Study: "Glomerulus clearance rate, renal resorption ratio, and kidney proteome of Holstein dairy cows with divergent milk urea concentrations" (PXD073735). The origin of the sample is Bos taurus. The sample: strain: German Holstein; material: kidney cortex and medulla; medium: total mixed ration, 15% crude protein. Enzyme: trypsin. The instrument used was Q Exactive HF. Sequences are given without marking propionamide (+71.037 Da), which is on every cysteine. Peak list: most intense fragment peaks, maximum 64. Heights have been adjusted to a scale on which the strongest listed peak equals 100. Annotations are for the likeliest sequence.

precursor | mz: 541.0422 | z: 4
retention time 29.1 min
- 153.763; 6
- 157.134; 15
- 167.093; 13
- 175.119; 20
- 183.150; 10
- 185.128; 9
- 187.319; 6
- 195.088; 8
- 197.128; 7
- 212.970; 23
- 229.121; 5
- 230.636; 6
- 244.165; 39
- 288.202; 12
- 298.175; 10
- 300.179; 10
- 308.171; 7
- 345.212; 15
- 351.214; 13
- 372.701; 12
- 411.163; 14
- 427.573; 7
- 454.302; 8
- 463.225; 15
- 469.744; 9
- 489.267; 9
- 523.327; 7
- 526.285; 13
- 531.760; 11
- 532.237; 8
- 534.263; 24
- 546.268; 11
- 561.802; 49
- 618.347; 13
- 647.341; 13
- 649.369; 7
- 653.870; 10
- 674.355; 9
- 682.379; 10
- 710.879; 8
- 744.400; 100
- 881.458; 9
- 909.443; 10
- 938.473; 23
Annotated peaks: int. AI-CO (157.134); int. GH-CO (167.093); y1 (175.119); int. AI (185.128); int. GH (195.088); int. LGH (308.171); y8(2+) (372.701); y5 (463.225); y10(2+) (469.744); y11(2+) (526.285); y6 (534.263); y12(2+) (561.802); y13(2+) (618.347); y7 (647.341); y14(2+) (653.870); y15(2+) (682.379); y16(2+) (710.879); y8 (744.400); y9 (881.458); b10-NH3 (909.443); y10 (938.473)
Match: PSKTNVNGGAIALGHPLAGSGSR
Probability correct: 0.99
Mods: none
Molecular formula: C91H153N31O30
Theoretical neutral mass: 2160.1400 Da
Explained intensity: 61%
Measured neutral mass: 2160.140 Da
Termini: one end was not made by the enzyme